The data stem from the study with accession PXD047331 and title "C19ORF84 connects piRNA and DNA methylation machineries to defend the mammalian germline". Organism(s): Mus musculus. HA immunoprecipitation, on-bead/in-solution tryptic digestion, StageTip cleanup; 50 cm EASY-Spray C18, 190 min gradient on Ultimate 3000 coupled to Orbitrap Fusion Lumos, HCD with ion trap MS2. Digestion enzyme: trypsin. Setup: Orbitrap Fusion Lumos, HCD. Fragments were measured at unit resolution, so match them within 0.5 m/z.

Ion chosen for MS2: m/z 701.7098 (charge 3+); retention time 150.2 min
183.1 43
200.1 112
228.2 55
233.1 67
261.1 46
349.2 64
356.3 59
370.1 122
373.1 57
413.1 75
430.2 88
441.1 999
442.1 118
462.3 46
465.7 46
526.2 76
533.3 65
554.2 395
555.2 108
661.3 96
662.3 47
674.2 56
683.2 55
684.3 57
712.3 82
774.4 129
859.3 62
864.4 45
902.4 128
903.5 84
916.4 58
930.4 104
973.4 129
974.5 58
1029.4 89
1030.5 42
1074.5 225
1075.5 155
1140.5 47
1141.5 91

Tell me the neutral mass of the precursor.
Evaluating 3 × (m/z − 1.00728) gives 2102.108 Da.

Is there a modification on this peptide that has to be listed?
Yes, oxidation on M7.

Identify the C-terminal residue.
Lysine [K].

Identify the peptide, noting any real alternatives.
* NLQEQVM[+15.9949]AVTAQIQALTTK (confident, 99%)

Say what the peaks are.
- 1074.5: y10
- 1075.5: y10 iso1
- 774.4: y7
- 973.4: y9
- 902.4: y8
- 200.1: a2
- 930.4: b8
- 661.3: y6
- 1029.4: b9
- 430.2: b7++
- 903.5: y8 iso1
- 712.3: b6
- 533.3: y5
- 349.2: y3
- 859.3: b7
- 356.3: b3
- 974.5: y9 iso1
- 684.3: a6
- 228.2: b2
- 662.3: y6 iso1
- 462.3: y4
- 1030.5: b9 iso1

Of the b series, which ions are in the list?
b2, b3, b6, b7, b8 and b9.